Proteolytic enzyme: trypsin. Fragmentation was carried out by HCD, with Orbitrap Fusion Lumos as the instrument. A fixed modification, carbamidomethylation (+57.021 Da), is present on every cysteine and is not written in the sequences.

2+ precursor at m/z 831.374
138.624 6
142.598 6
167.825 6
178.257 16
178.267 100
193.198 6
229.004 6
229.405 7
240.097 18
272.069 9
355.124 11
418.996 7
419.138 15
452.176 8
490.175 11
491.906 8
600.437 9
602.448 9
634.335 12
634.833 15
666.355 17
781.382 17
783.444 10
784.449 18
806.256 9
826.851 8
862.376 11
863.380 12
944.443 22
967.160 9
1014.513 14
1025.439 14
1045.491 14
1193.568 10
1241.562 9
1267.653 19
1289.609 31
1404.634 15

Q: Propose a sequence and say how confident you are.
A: {"EQDPFTYDYQSLR": 0.99}

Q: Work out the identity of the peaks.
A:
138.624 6 ?
142.598 6 ?
167.825 6 ?
178.257 16 ?
178.267 100 ?
193.198 6 ?
229.004 6 ?
229.405 7 ?
240.097 18 b2-H2O
272.069 9 ?
355.124 11 b3-H2O
418.996 7 ?
419.138 15 ?
452.176 8 b4-H2O
490.175 11 ?
491.906 8 ?
600.437 9 ?
602.448 9 ?
634.335 12 ?
634.833 15 ?
666.355 17 y5
781.382 17 y6
783.444 10 ?
784.449 18 ?
806.256 9 ?
826.851 8 ?
862.376 11 ?
863.380 12 ?
944.443 22 y7
967.160 9 ?
1014.513 14 ?
1025.439 14 ?
1045.491 14 y8
1193.568 10 ?
1241.562 9 ?
1267.653 19 ?
1289.609 31 y10
1404.634 15 y11

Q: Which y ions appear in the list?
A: y5, y6, y7, y8, y10 and y11.

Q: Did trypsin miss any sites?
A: It has none.

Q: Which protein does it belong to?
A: FXYD domain-containing ion transport regulator (FXYD1, A0A0A0MUU3, Papio anubis), residues 25 to 37.